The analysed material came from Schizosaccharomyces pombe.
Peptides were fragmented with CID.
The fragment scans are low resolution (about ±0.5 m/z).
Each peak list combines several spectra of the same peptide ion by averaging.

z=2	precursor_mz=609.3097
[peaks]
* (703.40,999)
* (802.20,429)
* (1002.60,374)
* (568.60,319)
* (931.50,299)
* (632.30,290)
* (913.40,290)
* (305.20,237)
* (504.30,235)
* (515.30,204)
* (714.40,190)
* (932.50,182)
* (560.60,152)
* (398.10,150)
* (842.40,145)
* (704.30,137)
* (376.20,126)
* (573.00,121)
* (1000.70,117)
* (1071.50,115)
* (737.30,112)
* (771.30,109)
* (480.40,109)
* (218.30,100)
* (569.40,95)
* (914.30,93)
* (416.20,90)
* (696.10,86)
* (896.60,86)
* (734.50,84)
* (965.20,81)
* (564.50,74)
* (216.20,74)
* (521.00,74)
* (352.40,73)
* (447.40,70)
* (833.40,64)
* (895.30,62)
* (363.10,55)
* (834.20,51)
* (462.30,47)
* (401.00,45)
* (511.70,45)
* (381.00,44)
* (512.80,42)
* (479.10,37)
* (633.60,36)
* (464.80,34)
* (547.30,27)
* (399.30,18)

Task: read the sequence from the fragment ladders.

Precursor record: m/z 609.3097 | charge 2+ | neutral mass 1216.605 Da.

y series read C-terminus first; origin at water plus a proton (19.018):
y2 218.30: +199.28 = tentatively A + K/Q, order unknown
y3 305.20: +86.90 = S
y4 376.20: +71.00 = A
y5 447.40: +71.20 = A
y6 504.30: +56.90 = G
y7 632.30: +128.00 = K/Q
y8 703.40: +71.10 = A
y10 931.50: +228.10 = tentatively D + L/I, or E + V, or M + P, or N + N, order unknown
y11 1002.60: +71.10 = A
Delta (MH+ - last y): 215.01 = tentatively K/Q + S, or N + T, order unknown

Reading from the N-terminal end, the b series starts at a proton (1.007):
b2 216.20: +215.19 = tentatively K/Q + S, or N + T, order unknown
b4 416.20: +200.00 = tentatively A + E, or C + P, or L/I + S, or T + V, order unknown
b5 515.30: +99.10 = V
b7 714.40: +199.10 = tentatively A + K/Q, order unknown
b8 771.30: +56.90 = G
b9 842.40: +71.10 = A
b10 913.40: +71.00 = A
b12 1071.50: +158.10 = tentatively A + S, or G + T, order unknown
Difference between MH+ less water and the last b ion: 128.10 = K/Q

Across the two ladders, b 416.20 to the complement of y 931.50: 129.08 = E
Across the two ladders, b 1071.50 to the complement of y 218.30: 71.18 = A

So far the sequence reads (215.19 Da)AEVA(K/Q)GAASA(K/Q), with masses in place of the unread parts.

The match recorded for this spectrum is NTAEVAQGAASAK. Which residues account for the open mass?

The gap of 215.19 is NT, calculated 215.091.
Calculated mass 1216.605 Da; observed 1216.605 Da.

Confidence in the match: 99%
Identified fragments: b2 = 216.20; y2 = 218.30; y3 = 305.20; y8^2 = 352.40; y4 = 376.20; b4-18 = 398.10; b4 = 416.20; y5 = 447.40; y6 = 504.30; b5 = 515.30; y7 = 632.30; y8 = 703.40; y8 M+1 = 704.30; b7 = 714.40; b8 = 771.30; b9 = 842.40; b10-18 = 895.30; b10 = 913.40; b10 M+1 = 914.30; y10 = 931.50; y10 M+1 = 932.50; y11 = 1002.60; b12 = 1071.50